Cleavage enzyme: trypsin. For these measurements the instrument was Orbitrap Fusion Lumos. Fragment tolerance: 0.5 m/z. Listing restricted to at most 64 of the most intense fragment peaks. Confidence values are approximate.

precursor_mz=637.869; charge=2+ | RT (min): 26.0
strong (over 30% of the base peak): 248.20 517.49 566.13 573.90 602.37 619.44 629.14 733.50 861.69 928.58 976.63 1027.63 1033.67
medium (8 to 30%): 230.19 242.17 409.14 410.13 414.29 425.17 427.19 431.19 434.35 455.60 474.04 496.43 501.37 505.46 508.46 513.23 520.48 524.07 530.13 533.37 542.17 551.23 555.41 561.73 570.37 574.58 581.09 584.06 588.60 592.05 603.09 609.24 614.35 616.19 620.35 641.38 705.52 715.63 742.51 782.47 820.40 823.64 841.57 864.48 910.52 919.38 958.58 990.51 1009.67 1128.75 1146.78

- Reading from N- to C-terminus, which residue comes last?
  Lysine (K).

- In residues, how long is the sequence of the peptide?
  It has 13 residues.

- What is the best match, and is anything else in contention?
  AGIGDKVTVSVTK
Assignment confidence: confident, 99%

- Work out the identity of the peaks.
  * 1033.67 = y(10)
* 629.14 = precursor-H2O++
* 517.49 = y(10)++
* 602.37 = y(12)++
* 1027.63 = b(11)
* 733.50 = y(7)
* 928.58 = b(10)
* 573.90 = y(11)++
* 248.20 = y(2)
* 861.69 = y(8)
* 976.63 = y(9)
* 841.57 = b(9)
* 910.52 = b(10)-H2O
* 1009.67 = b(11)-H2O
* 641.38 = b(7)
* 434.35 = y(4)
* 1128.75 = b(12) or y(11)-H2O
* 414.29 = b(5)
* 533.37 = y(5)
* 742.51 = b(8)
* 958.58 = y(9)-H2O
* 1146.78 = y(11)
* 242.17 = b(3)
* 230.19 = y(2)-H2O

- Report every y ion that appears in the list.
  y2, y4, y5, y7, y8, y9, y10, y11 and y12.

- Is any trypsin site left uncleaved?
  Count: 1. Location: after K6.

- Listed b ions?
  b3, b5, b7, b8, b9, b10 and b11.

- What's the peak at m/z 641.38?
  At m/z 641.38: b(7), corresponding to the first 7 residues (AGIGDKV), charge 1+.